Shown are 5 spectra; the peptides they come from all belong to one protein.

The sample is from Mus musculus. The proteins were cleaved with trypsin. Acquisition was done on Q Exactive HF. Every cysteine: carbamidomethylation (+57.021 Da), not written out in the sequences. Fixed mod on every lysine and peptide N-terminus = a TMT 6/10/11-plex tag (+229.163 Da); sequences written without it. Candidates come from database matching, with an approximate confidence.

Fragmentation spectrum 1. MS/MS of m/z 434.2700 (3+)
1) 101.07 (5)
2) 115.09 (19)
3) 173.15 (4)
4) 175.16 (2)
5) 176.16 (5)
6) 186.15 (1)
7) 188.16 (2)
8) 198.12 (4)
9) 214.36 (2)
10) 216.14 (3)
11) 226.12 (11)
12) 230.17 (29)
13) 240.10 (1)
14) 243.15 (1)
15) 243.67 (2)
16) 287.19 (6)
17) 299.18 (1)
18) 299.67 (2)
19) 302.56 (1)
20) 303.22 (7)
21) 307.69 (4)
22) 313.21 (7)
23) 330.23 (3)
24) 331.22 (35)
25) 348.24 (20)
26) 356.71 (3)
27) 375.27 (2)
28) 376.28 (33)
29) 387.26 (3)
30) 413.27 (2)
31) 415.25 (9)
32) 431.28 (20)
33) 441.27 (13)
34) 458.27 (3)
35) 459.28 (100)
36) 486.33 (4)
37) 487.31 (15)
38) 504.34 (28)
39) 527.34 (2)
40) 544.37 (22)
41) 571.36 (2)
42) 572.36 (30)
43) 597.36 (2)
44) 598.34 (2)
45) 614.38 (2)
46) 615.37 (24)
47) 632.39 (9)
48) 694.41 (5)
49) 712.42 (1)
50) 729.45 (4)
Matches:
* TQLPQQK - fairly high
Ion assignments: 376.28 = y1 +K; 504.34 = y2 +Q; 632.39 = y3 +Q; 729.45 = y4 +P; 331.22 = b1 +T; 459.28 = b2 +Q; 572.36 = b3 +L; 486.33 = y2-H2O; 487.31 = y2-NH3; 615.37 = y3-NH3; 712.42 = y4-NH3; 356.71 = y4-NH3^2; 441.27 = b2-H2O; 303.22 = a1; 431.28 = a2; 544.37 = a3; 198.12 = int PQ-CO; 226.12 = int PQ; 101.07 = Imm-Q; 230.17 = whole tag

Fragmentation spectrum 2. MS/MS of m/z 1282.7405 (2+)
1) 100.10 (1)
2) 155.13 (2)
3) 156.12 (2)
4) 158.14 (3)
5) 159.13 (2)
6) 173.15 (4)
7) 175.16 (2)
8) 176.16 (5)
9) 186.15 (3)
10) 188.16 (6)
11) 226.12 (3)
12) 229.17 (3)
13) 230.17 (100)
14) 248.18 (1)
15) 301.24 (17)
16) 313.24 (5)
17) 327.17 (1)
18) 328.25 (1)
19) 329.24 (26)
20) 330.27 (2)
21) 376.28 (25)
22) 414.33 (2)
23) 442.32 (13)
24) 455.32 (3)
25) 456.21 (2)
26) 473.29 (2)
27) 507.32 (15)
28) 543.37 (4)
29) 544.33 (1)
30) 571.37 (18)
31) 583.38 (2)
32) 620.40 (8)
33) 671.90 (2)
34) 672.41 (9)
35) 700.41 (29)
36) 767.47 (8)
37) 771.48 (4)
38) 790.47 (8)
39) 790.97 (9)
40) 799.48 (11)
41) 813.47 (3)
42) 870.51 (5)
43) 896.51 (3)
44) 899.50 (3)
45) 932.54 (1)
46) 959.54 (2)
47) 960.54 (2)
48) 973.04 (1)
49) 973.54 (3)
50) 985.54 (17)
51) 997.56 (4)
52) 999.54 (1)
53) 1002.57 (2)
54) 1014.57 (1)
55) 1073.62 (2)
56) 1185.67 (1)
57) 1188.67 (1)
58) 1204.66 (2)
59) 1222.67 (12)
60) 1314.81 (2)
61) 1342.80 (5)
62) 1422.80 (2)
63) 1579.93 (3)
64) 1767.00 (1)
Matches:
* VLEEVADKPQTEFLMK - high
Ion assignments: 376.28 = y1 +K; 507.32 = y2 +M; 620.40 = y3 +L; 767.47 = y4 +F; 896.51 = y5 +E; 997.56 = y6 +T; 1222.67 = y8 +PQ; 1579.93 = y9 +K; 790.47 = y9^2; 329.24 = b1 +V; 442.32 = b2 +L; 571.37 = b3 +E; 700.41 = b4 +E; 799.48 = b5 +V; 870.51 = b6 +A; 985.54 = b7 +D; 1342.80 = b8 +K; 671.90 = b8^2; 899.50 = b12^2; 973.04 = b13^2 +F; 1204.66 = y8-H2O; 301.24 = a1; 414.33 = a2; 543.37 = a3; 672.41 = a4; 771.48 = a5; 1314.81 = a8; 226.12 = int PQ; 327.17 = int PQT; 455.32 = int KP; 456.21 = int PQTE; 473.29 = int DK; 544.33 = int ADK; 583.38 = int KPQ; 230.17 = whole tag; 790.97 = y9^2 M+1; 973.54 = b13^2 M+1

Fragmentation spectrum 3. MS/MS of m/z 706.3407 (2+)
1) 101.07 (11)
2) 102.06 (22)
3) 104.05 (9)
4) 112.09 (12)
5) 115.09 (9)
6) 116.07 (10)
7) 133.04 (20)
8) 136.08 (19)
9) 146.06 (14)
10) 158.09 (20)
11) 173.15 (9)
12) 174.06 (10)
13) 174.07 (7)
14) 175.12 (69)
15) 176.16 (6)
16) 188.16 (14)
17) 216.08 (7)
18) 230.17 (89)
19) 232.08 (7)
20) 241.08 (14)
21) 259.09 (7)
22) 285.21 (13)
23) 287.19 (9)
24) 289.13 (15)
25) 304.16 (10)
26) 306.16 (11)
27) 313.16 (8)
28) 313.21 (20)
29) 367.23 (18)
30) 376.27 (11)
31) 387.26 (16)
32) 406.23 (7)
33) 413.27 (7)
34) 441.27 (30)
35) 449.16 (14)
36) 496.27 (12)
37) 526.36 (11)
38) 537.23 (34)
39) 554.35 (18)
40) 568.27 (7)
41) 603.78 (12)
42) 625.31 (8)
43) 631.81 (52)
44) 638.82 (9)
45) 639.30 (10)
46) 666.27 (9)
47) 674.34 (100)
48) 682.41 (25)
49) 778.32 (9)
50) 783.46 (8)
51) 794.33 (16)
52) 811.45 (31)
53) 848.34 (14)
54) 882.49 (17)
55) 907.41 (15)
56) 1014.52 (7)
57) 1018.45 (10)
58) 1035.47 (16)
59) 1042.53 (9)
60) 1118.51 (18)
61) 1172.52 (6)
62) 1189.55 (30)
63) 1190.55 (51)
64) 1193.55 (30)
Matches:
* M[Oxidation]QLQEACMR - high
Ion assignments: 175.12 = y1 +R; 306.16 = y2 +M; 537.23 = y4 +AC; 666.27 = y5 +E; 794.33 = y6 +Q; 907.41 = y7 +L; 1035.47 = y8 +Q; 158.09 = y1-NH3; 289.13 = y2-NH3; 449.16 = y3-NH3; 1018.45 = y8-NH3; 441.27 = b2-CH4SO; 554.35 = b3-CH4SO; 682.41 = b4-CH4SO; 811.45 = b5-CH4SO; 882.49 = b6-CH4SO; 674.34 = p-CH4SO^2; 101.07 = Imm-Q; 102.06 = Imm-E; 104.05 = Imm-M; 112.09 = Imm-R-NH3; 133.04 = Imm-C(cam); 230.17 = whole tag

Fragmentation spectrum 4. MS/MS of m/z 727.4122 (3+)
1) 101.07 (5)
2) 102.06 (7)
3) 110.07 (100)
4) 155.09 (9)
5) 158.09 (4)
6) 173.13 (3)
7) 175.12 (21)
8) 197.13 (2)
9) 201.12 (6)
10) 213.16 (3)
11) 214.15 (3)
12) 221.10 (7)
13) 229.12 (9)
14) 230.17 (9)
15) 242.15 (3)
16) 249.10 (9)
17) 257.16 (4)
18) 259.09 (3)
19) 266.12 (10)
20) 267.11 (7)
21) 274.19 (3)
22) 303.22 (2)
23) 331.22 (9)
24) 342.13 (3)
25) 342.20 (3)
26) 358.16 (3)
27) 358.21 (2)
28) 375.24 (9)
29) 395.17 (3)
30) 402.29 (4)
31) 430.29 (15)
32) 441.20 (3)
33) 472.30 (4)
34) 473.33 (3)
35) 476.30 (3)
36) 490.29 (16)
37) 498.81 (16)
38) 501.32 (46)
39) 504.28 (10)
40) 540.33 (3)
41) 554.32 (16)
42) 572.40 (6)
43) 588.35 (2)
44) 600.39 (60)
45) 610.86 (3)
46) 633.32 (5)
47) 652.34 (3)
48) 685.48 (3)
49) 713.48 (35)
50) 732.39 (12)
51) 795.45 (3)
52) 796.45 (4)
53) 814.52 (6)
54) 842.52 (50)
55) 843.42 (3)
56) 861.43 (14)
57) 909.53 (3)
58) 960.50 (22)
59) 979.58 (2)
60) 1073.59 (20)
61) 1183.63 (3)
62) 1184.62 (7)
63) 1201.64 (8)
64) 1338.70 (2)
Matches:
* TVAVLEHQLVEVEETVR - high
Ion assignments: 175.12 = y1 +R; 274.19 = y2 +V; 375.24 = y3 +T; 504.28 = y4 +E; 633.32 = y5 +E; 732.39 = y6 +V; 861.43 = y7 +E; 960.50 = y8 +V; 1073.59 = y9 +L; 1201.64 = y10 +Q; 1338.70 = y11 +H; 331.22 = b1 +T; 430.29 = b2 +V; 501.32 = b3 +A; 600.39 = b4 +V; 713.48 = b5 +L; 842.52 = b6 +E; 979.58 = b7 +H; 490.29 = b7^2; 554.32 = b8^2 +Q; 610.86 = b9^2 +L; 158.09 = y1-NH3; 257.16 = y2-NH3; 358.21 = y3-NH3; 843.42 = y7-H2O; 1183.63 = y10-H2O; 1184.62 = y10-NH3; 303.22 = a1; 402.29 = a2; 473.33 = a3; 572.40 = a4; 685.48 = a5; 814.52 = a6; 173.13 = int TV-CO; 201.12 = int TV; 213.16 = int VL; 214.15 = int QL-CO; 229.12 = int VE; 242.15 = int QL; 249.10 = int EH-H2O; 259.09 = int EE; 266.12 = int HQ; 267.11 = int EH; 342.20 = int VLE; 358.16 = int EVE; 395.17 = int EHQ; 101.07 = Imm-Q; 102.06 = Imm-E; 110.07 = Imm-H; 230.17 = whole tag

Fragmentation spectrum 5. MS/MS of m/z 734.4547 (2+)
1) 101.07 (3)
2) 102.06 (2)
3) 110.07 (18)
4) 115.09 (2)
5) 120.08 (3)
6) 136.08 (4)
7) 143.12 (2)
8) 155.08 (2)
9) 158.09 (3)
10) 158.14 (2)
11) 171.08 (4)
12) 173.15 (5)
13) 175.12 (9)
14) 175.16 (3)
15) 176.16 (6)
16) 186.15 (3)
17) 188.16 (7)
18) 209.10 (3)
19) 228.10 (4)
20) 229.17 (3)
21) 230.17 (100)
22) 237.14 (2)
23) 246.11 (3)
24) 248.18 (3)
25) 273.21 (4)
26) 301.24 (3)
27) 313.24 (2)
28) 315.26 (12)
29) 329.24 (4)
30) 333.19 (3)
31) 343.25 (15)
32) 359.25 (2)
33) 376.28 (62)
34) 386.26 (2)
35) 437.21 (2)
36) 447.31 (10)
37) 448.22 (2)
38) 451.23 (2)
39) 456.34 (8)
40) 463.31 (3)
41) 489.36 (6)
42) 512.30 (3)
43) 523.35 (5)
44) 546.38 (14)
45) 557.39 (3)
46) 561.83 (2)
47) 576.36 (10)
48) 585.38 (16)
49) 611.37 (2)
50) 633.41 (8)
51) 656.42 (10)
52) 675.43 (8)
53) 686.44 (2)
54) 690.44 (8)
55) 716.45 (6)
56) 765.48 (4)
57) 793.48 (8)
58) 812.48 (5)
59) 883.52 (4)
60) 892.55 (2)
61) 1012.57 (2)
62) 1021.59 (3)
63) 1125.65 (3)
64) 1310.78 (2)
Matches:
* ILEAHVEAK - high
Ion assignments: 376.28 = y1 +K; 447.31 = y2 +A; 576.36 = y3 +E; 675.43 = y4 +V; 812.48 = y5 +H; 883.52 = y6 +A; 1012.57 = y7 +E; 1125.65 = y8 +L; 343.25 = b1 +I; 456.34 = b2 +L; 585.38 = b3 +E; 656.42 = b4 +A; 793.48 = b5 +H; 892.55 = b6 +V; 1021.59 = b7 +E; 359.25 = y1-NH3; 315.26 = a1; 557.39 = a3; 765.48 = a5; 209.10 = int AH; 237.14 = int HV; 437.21 = int EAHV; 451.23 = int LEAH; 102.06 = Imm-E; 110.07 = Imm-H; 230.17 = whole tag

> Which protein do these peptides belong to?
Tripartite motif-containing protein 72 (Trim72, Q1XH17).

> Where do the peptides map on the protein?
TQLPQQK (131-137), MQLQEACMR (138-146), TVAVLEHQLVEVEETVR (150-166), VLEEVADKPQTEFLMK (225-240), ILEAHVEAK (390-398).

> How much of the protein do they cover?
The sequence coverage is 58 of 477 residues, equal to 12%.